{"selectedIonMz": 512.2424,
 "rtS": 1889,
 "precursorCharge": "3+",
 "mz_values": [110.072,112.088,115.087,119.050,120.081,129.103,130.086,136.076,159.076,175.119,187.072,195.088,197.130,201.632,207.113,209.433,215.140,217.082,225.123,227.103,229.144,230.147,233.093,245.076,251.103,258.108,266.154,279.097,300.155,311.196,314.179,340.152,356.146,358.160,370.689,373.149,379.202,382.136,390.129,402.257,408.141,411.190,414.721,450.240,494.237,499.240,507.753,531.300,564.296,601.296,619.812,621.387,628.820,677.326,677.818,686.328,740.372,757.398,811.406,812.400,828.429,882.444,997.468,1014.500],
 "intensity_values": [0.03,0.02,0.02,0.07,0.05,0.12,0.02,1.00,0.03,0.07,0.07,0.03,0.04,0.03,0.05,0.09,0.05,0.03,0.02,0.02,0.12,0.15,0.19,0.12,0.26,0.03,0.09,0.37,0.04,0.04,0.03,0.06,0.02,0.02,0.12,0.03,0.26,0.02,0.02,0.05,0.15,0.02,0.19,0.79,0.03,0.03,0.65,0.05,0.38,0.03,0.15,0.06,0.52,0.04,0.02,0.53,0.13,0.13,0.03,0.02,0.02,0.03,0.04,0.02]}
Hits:
1. YDEIDAAPEERAR, firm
Modifications: none
Elemental formula: C64H99N19O25
Explained intensity: 83%
Bonds covered: 10 of 12
Precursor neutral mass: 1533.705 Da
Stretches of unproven order: P8-E9, R11-A12
Peak identities: y1 175.119; y3 402.257; y3^2 201.632; y4 531.300; y4^2 266.154; y6 757.398; y6^2 379.202; y7 828.429; y7^2 414.721; y8^2 450.240; y9 1014.500; y9^2 507.753; y10^2 564.296; y11^2 628.820; y12^2 686.328; b2 279.097; b3 408.141; y6-17 740.372; y6-17^2 370.689; y7-17 811.406; y8-17 882.444; y9-17 997.468; y9-17^2 499.240; y11-18^2 619.812; y12-18^2 677.326; y12-17^2 677.818; b3-18 390.129; a2 251.103; int. DA-28 159.076; int. DA 187.072; int. DE-28 217.082; int. PE 227.103; int. DE 245.076; int. DAA 258.108; int. IDA 300.155; int. DEI-18 340.152; int. PEE 356.146; int. DEI 358.160; immonium R-17 112.088; immonium Y 136.076

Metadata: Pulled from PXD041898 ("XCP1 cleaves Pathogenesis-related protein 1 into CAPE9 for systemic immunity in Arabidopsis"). organism=Arabidopsis thaliana. Untargeted peptidome profiling of salicylic acid-treated Arabidopsis thaliana wild-type leaves to identify endogenous peptides, including the PR1-derived cytokine CAPE9. Recorded for this sample: material: Leaf; genotype: wild type; treatment: salicylic acid. Digestion of the proteins employed trypsin. Instrument used: Q Exactive HF.